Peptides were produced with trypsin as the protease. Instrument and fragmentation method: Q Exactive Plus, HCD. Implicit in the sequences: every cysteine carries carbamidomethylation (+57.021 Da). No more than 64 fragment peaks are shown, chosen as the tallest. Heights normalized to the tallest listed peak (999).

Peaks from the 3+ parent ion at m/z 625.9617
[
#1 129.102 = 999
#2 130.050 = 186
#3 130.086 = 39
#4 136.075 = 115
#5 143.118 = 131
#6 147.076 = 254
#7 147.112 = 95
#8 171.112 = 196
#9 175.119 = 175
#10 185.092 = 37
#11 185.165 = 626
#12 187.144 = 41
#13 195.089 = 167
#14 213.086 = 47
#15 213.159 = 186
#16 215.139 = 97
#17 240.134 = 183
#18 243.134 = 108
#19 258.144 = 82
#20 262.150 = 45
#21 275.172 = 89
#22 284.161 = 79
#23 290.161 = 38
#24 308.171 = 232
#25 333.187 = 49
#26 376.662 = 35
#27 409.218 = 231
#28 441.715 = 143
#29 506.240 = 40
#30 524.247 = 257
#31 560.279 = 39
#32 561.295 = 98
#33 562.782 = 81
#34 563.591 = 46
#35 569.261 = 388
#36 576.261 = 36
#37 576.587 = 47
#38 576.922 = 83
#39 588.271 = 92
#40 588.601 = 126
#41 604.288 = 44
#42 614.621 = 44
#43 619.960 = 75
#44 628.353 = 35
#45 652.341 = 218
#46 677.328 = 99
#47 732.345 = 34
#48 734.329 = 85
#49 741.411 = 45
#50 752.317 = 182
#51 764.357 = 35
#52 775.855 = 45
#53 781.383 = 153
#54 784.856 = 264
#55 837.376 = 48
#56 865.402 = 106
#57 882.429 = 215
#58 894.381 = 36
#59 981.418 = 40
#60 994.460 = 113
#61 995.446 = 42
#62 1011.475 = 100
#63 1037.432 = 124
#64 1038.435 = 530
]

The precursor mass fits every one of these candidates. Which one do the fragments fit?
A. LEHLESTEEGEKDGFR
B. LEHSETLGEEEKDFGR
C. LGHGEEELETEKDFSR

C
Matched fragment ions of the b and y series: 2 for A, 2 for B and 18 for C.

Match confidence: near certain
Annotation: 569.261 y14^3 | 784.856 y13^2 | 524.247 y4 | 308.171 b3 | 409.218 y3 | 652.341 y5 | 882.429 y7 | 171.112 b2 | 752.317 b7 | 175.119 y1 | 781.383 y6 | 441.715 y7^2 | 143.118 a2 | 865.402 b8 | 1011.475 y8 | 734.329 b13^2 | 562.782 y9^2 | 619.960 prec-18^3 | 262.150 y2 | 775.855 y13-18^2 | 506.240 y8^2 | 290.161 b3-18 | 764.357 y6-17 | 376.662 b7^2